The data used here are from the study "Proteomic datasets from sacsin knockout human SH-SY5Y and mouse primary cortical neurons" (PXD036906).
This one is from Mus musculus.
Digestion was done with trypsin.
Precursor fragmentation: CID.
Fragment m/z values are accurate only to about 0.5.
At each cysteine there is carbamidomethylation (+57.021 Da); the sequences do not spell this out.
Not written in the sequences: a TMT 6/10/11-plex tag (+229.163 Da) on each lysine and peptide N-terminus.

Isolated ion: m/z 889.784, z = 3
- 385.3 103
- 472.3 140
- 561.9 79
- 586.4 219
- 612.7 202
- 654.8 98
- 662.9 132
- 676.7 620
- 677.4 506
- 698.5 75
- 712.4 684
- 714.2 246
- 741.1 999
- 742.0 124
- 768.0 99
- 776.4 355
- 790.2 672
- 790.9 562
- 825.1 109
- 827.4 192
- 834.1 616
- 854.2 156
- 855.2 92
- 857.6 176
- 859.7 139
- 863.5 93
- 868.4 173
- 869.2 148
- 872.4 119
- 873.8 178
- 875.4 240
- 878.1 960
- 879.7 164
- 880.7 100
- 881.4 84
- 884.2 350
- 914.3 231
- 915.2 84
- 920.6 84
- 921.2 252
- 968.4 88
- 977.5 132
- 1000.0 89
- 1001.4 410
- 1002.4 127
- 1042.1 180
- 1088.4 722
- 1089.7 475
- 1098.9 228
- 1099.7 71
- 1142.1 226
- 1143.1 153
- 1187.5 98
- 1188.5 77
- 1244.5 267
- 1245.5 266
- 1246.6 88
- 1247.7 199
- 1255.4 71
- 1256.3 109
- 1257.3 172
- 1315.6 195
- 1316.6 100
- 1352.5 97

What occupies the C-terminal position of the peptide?
R, that is, arginine.

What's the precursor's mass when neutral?
2666.330 Da, obtained as 3 × (m/z − 1.00728).

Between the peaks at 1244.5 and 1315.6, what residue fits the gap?
Delta = 71.1; match: alanine (A) (residue mass 71.0).

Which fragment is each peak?
385.3 -> y3 | 472.3 -> y4 | 561.9 -> b8^2+ | 676.7 -> b10^2+ | 712.4 -> b11^2+ | 714.2 -> y6 | 741.1 -> b12^2+ | 790.2 -> b13^2+ | 827.4 -> y7 | 834.1 -> b14^2+ | 868.4 -> b15-H2O^2+ | 875.4 -> b6 | 914.3 -> y8 | 915.2 -> y8 13C | 968.4 -> b17-H2O^2+ | 977.5 -> b17^2+ | 1001.4 -> y9 | 1002.4 -> y9 13C | 1088.4 -> y10 | 1098.9 -> b19^2+ | 1142.1 -> b20^2+ | 1187.5 -> y11 | 1188.5 -> y11 13C | 1244.5 -> y12 | 1315.6 -> y13 | 1316.6 -> y13 13C | 1352.5 -> b10

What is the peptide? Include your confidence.
RFPSTGSCTEAGVSSSLQNSPIR, confident, 99%

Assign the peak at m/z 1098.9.
What appears at m/z 1098.9 is b19^2+, namely the first 19 residues (RFPSTGSCTEAGVSSSLQN), charge 2+.

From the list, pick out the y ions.
y3, y4, y6, y7, y8, y9, y10, y11, y12 and y13.